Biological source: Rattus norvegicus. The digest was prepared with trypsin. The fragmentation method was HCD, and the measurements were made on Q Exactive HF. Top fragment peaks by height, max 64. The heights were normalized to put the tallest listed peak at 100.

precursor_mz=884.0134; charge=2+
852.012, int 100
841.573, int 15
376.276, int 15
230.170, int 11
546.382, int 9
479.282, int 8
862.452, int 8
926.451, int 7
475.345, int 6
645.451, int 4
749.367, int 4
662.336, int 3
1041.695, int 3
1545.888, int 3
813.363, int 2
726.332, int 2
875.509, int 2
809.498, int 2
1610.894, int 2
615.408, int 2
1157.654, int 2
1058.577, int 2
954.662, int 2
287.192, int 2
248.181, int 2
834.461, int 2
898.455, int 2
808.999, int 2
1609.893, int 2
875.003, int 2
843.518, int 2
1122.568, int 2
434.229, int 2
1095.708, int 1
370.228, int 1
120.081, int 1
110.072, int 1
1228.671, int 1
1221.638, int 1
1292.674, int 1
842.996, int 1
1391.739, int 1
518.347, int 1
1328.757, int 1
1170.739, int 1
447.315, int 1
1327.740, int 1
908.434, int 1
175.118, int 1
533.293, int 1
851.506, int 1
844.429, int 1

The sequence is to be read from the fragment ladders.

The precursor appears at m/z 884.0134 with charge 2+; its neutral mass is 1766.012 Da.

y ladder from the C-terminus, baseline water + proton = 19.018:
y1 376.276: +357.258 = K(+229.16)
y2 475.345: +99.069 = V
y3 546.382: +71.037 = A
y4 645.451: +99.069 = V
y6 841.573: +196.122 = a gap that could be P + V
y7 954.662: +113.089 = L/I
y8 1041.695: +87.033 = S
y9 1170.739: +129.044 = E
Subtract the last y ion from the whole peptide (MH+): 596.28 = a gap, not read here

b series, N-terminal end first, starting from the mass of a proton (1.007):
b1 287.192: +286.185 = G with the terminal +229.16
b2 434.229: +147.037 = M(+15.99)
b4 726.332: +292.103 = a gap that could be E + Y
b5 813.363: +87.031 = S
b6 926.451: +113.088 = L/I
b8 1122.568: +196.117 = a gap that could be P + V
b9 1221.638: +99.070 = V
b10 1292.674: +71.036 = A
b11 1391.739: +99.065 = V
From the last b ion to the whole peptide (MH+, less water): 357.27 = K(+229.16)

The complement of y 1170.739 lies 163.06 from b 434.229: Y

These steps get as far as (tmt)-GM(ox)YESL[gap 196.117]VAVK(tmt), leaving the gaps open. Leu and Ile weigh the same, so both are written L.

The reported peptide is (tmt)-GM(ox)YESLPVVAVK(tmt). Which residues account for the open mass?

Gap 196.117 -> PV (196.121)
Peptide mass: 1766.005 Da (calculated).

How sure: almost certain, 99%
Explained peaks: 852.012: p-CH4SO++; 841.573: y6; 376.276: y1; 230.170: tag ion; 546.382: y3; 862.452: b6-CH4SO; 926.451: b6; 475.345: y2; 645.451: y4; 749.367: b5-CH4SO; 662.336: b4-CH4SO; 1041.695: y8; 813.363: b5; 726.332: b4; 875.509: p-NH3++; 1058.577: b8-CH4SO; 954.662: y7; 287.192: b1; 898.455: a6; 875.003: p-H2O++; 1122.568: b8; 434.229: b2; 370.228: b2-CH4SO; 1228.671: b10-CH4SO; 1221.638: b9; 1292.674: b10; 1391.739: b11; 1170.739: y9; 1327.740: b11-CH4SO; 908.434: b6-H2O; 533.293: b3-CH4SO